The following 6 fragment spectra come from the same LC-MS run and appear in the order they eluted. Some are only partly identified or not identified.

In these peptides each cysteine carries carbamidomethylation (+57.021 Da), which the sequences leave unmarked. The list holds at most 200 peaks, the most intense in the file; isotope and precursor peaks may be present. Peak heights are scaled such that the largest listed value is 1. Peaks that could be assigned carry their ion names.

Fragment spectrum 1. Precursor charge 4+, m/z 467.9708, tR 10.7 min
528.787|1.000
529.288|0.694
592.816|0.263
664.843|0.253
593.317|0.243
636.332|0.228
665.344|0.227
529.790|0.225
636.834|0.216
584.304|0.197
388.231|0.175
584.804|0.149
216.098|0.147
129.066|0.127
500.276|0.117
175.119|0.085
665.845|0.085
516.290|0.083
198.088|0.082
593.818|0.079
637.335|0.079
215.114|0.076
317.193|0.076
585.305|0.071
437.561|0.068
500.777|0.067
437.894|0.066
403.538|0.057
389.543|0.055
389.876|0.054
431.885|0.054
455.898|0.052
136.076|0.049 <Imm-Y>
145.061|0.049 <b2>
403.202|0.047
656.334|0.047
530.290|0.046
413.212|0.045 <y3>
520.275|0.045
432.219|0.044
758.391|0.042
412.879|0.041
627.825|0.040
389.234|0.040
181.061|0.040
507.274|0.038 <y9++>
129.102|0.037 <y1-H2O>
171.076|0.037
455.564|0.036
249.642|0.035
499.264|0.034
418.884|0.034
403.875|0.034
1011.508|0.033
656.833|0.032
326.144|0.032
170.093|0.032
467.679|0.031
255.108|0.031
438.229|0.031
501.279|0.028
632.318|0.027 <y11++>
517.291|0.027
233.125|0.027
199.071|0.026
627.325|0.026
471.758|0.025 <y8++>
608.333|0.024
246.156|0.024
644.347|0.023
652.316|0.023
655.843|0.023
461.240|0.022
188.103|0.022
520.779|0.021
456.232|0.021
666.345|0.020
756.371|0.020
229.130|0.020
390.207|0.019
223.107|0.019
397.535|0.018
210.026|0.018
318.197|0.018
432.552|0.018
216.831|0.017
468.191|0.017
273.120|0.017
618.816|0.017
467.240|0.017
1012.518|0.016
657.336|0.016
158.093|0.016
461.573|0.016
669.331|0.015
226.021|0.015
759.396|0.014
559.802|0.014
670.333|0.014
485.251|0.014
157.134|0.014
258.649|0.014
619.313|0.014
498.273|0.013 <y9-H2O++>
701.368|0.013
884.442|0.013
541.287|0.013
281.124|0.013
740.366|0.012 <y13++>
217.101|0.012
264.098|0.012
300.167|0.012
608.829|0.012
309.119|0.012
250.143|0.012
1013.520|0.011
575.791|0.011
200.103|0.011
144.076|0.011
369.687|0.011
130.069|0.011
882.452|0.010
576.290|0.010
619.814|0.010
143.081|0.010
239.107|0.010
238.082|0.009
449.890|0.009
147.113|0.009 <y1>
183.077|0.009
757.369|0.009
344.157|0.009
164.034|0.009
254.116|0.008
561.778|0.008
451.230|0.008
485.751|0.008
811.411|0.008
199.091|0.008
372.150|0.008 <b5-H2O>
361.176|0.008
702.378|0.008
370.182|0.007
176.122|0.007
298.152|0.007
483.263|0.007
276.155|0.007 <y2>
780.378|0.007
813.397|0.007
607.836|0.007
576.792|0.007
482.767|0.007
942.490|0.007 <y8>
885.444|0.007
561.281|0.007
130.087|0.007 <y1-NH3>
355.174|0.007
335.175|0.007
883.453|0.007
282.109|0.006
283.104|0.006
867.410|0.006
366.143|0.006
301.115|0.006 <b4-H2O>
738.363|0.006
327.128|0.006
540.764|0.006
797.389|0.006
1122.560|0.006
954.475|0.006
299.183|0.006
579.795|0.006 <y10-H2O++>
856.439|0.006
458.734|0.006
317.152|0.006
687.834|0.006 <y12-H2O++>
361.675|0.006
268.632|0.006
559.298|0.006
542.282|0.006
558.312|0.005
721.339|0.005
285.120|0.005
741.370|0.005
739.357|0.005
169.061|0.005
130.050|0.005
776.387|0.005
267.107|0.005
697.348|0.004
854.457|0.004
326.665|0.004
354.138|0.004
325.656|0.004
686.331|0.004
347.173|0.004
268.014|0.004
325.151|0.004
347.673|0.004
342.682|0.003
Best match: SGSSASESYAGSEKKHEK
P(correct): 90%
Could also be: none found

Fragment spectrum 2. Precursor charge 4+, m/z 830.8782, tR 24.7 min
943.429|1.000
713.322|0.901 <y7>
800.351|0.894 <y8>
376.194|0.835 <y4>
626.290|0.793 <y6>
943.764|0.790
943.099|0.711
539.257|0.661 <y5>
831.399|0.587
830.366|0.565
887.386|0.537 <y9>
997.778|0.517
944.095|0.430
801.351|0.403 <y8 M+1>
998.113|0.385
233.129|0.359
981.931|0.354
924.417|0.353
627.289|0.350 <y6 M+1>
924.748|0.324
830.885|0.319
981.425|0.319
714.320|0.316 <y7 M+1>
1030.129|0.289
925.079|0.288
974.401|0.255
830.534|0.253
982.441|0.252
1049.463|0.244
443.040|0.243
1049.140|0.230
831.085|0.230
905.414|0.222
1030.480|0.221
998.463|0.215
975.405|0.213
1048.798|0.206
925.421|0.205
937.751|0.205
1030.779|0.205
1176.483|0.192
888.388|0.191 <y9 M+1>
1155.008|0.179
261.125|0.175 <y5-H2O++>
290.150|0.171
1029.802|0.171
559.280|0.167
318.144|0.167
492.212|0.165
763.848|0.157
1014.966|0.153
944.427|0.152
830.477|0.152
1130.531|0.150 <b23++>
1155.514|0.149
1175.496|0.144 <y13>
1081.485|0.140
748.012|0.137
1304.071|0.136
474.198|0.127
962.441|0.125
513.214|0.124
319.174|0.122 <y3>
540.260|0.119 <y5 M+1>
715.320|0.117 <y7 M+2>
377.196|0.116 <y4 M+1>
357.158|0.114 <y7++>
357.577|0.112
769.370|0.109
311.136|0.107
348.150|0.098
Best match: [Acetyl]-SSGPHGGGGQYFAKPRNQGGYGGSSSSSSYGSGR
P(correct): 65%
Could also be: SSGPHGGGGQYFAK[Acetyl]PRNQGGYGGSSSSSSYGSGR - 20%
Localization is not certain.

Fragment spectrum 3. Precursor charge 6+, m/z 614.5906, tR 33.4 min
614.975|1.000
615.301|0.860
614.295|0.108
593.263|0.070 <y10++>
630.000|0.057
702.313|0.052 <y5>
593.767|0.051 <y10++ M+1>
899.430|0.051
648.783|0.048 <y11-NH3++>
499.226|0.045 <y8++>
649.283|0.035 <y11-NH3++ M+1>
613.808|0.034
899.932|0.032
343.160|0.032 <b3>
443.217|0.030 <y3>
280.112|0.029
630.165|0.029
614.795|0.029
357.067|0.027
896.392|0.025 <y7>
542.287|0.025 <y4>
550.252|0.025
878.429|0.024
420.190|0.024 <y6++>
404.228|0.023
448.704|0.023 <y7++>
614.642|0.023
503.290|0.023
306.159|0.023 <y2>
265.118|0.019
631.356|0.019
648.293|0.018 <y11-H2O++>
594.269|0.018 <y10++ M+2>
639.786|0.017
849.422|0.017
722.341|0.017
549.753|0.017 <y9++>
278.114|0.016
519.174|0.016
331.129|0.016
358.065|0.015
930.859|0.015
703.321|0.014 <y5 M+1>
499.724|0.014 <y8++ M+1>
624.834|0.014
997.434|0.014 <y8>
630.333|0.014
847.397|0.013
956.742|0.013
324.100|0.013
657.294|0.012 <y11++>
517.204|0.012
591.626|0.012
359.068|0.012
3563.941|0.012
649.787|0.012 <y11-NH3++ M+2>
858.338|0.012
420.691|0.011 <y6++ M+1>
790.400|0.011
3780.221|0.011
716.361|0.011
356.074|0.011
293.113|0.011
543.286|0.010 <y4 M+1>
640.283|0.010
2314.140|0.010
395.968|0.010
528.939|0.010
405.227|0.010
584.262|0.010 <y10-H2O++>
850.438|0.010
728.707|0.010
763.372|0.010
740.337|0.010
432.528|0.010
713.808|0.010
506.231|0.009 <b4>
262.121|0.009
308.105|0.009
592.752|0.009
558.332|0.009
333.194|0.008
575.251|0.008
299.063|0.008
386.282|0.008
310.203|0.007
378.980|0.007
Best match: DLNYCFSGM[Oxidation]SDHRYGDGGSSFQSTTGHCVHMR
P(correct): 90%
Could also be: none found

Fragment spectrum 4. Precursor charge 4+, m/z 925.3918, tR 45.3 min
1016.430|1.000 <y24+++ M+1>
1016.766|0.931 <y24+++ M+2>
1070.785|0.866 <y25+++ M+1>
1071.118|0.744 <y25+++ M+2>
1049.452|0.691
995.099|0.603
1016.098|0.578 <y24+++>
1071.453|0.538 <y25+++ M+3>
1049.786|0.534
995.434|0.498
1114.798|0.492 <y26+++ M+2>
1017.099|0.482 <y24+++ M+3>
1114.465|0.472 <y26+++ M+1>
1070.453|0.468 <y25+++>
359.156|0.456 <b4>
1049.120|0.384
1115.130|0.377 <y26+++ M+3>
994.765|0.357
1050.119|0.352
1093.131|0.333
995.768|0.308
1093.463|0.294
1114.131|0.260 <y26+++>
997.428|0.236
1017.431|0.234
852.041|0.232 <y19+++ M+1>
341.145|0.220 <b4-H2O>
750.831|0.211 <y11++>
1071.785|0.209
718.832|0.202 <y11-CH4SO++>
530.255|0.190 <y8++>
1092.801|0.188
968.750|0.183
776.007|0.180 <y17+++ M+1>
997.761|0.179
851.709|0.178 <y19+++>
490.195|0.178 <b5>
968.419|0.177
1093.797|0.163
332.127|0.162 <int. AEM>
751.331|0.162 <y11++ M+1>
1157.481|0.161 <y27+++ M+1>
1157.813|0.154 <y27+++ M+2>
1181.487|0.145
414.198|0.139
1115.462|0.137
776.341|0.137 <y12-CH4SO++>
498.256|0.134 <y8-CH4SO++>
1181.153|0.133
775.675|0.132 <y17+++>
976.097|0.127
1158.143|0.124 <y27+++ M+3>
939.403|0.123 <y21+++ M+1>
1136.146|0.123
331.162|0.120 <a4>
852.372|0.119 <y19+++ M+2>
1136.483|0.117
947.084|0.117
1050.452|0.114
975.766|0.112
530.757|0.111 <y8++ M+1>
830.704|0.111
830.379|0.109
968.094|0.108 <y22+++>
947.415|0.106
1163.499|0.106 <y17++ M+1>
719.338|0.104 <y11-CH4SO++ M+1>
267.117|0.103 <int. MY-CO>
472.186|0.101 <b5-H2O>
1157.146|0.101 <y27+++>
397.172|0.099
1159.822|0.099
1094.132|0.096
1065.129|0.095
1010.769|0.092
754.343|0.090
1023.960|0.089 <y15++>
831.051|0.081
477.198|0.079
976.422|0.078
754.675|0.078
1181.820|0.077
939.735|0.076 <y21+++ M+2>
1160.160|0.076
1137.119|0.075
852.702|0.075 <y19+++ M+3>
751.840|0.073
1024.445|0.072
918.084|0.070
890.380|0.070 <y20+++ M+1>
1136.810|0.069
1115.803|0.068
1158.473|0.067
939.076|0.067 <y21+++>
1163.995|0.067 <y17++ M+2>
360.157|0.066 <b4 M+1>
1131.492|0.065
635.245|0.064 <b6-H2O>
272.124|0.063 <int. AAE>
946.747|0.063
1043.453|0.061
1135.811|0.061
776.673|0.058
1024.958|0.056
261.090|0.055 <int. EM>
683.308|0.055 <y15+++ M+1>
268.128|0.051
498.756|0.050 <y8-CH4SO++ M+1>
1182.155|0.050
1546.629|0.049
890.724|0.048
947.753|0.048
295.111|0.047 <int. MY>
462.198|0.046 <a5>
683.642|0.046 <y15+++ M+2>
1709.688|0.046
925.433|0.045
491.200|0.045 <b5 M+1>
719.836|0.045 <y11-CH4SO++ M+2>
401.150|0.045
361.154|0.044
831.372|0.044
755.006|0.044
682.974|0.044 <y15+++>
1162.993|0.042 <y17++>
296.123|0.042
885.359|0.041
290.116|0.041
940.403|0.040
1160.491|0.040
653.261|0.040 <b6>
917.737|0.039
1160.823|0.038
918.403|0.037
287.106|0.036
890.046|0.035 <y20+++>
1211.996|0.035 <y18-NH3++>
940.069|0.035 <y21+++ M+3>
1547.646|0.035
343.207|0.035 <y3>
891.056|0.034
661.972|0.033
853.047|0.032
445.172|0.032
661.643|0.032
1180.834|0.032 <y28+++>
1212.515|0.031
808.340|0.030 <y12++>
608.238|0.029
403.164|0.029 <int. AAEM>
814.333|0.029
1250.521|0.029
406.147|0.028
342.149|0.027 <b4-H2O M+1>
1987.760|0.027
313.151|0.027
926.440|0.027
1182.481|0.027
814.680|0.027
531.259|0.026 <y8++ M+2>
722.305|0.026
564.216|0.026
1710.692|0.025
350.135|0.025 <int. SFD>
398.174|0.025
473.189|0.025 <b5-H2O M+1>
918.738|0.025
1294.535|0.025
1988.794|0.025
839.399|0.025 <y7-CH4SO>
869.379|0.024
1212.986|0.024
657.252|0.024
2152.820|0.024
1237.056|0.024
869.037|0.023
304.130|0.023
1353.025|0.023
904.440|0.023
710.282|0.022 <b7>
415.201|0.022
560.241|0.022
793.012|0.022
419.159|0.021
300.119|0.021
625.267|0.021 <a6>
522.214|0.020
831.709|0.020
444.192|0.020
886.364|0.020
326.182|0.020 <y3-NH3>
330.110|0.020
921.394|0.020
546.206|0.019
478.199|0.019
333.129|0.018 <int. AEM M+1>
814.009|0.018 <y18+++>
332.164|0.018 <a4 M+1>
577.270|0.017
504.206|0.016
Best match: SAAEMYGSSFDLDYDFQRDYYDRM[Oxidation]YSYPAR
P(correct): 99%
Could also be: none found

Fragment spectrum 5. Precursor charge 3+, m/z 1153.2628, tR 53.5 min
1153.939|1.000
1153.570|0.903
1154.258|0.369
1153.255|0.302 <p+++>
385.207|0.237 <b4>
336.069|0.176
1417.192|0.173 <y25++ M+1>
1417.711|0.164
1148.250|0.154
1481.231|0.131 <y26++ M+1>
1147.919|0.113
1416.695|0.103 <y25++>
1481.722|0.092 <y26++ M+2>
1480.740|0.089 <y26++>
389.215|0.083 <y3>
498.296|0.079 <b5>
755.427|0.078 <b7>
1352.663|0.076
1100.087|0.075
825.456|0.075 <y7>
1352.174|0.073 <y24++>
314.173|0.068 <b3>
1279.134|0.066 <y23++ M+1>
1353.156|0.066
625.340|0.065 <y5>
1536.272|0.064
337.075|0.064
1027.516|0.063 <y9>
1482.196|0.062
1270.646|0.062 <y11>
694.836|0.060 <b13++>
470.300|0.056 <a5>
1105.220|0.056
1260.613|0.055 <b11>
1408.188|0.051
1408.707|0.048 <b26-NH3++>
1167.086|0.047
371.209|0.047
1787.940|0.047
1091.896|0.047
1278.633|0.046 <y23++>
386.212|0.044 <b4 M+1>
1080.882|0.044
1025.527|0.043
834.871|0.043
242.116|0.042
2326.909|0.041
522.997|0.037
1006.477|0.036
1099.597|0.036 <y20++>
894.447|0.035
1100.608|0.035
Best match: AIEALKEFNEDGALAVLQQFKDSDLSHVQNK
P(correct): 90%
Could also be: none found

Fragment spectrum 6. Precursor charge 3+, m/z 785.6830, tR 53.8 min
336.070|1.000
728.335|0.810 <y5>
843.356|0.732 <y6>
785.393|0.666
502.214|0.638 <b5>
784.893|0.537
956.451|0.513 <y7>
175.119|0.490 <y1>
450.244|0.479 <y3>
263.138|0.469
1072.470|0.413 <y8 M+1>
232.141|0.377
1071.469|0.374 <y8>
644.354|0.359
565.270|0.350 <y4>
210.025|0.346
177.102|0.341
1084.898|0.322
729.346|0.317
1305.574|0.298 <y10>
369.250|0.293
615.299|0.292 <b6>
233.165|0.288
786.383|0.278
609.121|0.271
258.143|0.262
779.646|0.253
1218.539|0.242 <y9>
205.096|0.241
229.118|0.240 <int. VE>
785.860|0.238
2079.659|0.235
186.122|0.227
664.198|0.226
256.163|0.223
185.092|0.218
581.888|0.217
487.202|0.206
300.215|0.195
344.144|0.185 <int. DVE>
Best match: SDVEAIFSNSSFDLDYDFQR
P(correct): 99%
Could also be: none found

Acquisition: The sample originates from Homo sapiens. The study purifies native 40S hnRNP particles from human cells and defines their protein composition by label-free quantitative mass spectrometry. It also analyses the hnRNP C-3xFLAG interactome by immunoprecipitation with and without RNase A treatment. Protease used: trypsin.